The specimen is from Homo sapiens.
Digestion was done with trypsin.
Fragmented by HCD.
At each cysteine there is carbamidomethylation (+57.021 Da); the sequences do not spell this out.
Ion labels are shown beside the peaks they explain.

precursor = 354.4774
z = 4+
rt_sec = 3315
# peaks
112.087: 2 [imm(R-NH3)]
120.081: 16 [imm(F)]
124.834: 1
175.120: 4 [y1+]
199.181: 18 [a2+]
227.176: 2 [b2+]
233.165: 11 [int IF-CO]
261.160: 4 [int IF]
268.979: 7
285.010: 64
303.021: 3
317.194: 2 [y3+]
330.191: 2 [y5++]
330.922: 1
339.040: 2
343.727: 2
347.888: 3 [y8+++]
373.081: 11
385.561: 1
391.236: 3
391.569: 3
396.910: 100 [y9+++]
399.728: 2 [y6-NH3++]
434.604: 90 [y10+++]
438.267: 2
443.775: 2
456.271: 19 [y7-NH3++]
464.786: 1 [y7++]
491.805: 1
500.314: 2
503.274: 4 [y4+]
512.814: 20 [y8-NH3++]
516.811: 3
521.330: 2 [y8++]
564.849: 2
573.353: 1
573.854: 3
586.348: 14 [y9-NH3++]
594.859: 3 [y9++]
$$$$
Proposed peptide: LIFLLRRWAAR
Reliability: confident
Chemical formula: C68H111N21O12; Theoretical neutral mass: 1413.8721 Da; Mass error: +5.9 ppm; Explained intensity: 74%; Protein match: Cyclic nucleotide-gated channel alpha-3 (CNGA3, Q16281); Species: Homo sapiens; Neutral mass: 1413.880 Da